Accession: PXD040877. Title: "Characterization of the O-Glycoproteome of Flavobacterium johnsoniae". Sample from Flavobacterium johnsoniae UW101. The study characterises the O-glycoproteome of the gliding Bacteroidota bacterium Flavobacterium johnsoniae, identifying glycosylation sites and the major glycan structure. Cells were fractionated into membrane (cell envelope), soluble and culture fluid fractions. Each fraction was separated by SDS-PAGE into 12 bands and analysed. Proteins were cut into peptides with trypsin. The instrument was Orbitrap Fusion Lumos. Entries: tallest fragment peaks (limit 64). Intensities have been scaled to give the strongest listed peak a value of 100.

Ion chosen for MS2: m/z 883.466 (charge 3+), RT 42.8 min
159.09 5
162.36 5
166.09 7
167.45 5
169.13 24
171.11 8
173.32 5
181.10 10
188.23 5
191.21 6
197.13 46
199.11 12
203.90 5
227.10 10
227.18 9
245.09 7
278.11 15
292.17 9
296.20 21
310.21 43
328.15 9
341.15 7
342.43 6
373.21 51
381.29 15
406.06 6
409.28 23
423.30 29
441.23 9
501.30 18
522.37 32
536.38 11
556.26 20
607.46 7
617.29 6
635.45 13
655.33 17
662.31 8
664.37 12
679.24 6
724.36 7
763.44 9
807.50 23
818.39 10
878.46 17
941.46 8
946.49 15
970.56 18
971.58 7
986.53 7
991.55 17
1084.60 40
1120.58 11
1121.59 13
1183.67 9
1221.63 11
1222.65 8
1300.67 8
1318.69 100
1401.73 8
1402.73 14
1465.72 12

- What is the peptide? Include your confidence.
  VPVLLIGDYNVM(ox)PTELDVYKPEK
Conf.: high

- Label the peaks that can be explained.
  y3 +PEK	373.21
y4 +K	501.30
y5 +Y	664.37
y6 +V	763.44
y7 +D	878.46
y8 +L	991.55
y9 +E	1120.58
y10 +T	1221.63
y11 +P	1318.69
y12 +M(ox)	1465.72
b2 +VP	197.13
b3 +V	296.20
b4 +L	409.28
b5 +L	522.37
b6 +I	635.45
b8 +GD	807.50
b9 +Y	970.56
b10 +N	1084.60
b11 +V	1183.67
y11-H2O	1300.67
y12-CH4SO	1401.73
y12-H2O++	724.36
a2	169.13
a4	381.29
a6	607.46
internal-IG	171.11
internal-PT-H2O	181.10
internal-PT	199.11
internal-PE	227.10
internal-LL	227.18
internal-M(ox)P	245.09
internal-YN	278.11
internal-YK	292.17
internal-PVL	310.21
internal-PTE	328.15
internal-PVLL	423.30
internal-PTEL	441.23
internal-PVLLI	536.38
internal-PTELD	556.26
internal-PTELDV	655.33
y9 M+1	1121.59

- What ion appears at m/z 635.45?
  m/z 635.45 represents b6, namely the first 6 residues (VPVLLI), charge 1+.

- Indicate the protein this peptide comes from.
  Exodeoxyribonuclease III Xth (Fjoh_1964, A5FIG5), residues 140 to 162.